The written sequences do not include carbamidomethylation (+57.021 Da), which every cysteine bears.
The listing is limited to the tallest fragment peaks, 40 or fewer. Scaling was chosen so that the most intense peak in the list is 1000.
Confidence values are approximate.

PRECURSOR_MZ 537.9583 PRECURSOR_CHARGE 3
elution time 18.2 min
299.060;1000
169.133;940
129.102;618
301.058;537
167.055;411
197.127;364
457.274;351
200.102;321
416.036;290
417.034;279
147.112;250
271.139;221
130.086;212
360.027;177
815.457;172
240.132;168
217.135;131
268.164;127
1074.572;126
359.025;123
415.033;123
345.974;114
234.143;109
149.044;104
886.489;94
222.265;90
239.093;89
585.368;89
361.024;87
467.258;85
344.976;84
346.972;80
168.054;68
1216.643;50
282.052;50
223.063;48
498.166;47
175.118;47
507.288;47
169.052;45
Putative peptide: PVAQAASTATEKPAAAK
Reliability: very strong
PTMs: none
Chemical formula: C69H118N20O24
Monoisotopic mass: 1610.8628 Da
Backbone bonds with an ion: 10 of 16
Protein's organism: Mus musculus
Observed mass: 1610.853 Da
Specificity: one end was not made by the enzyme
Residues whose order the peaks leave open: P1-V2, S7-T8, T10-E11, P13-A16
Fragment ions: {"y1 +K": 147.112, "y5": 457.274, "y6 +K": 585.368, "y8 +TE": 815.457, "y9 +A": 886.489, "y11 +ST": 1074.572, "y13 +AA": 1216.643, "b2 +PV": 197.127, "b3 +A": 268.164, "b5 +QA": 467.258, "y1-H2O": 129.102, "y1-NH3": 130.086, "a2": 169.133, "int. PAA": 240.132, "int. AQA": 271.139}

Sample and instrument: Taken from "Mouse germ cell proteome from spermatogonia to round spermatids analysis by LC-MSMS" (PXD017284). Organism of origin: Mus musculus. Recorded for this sample: material: male germ cells; fraction: fraction 3. For digestion, trypsin was used. MS2 spectra: HCD, acquired on Q Exactive HF.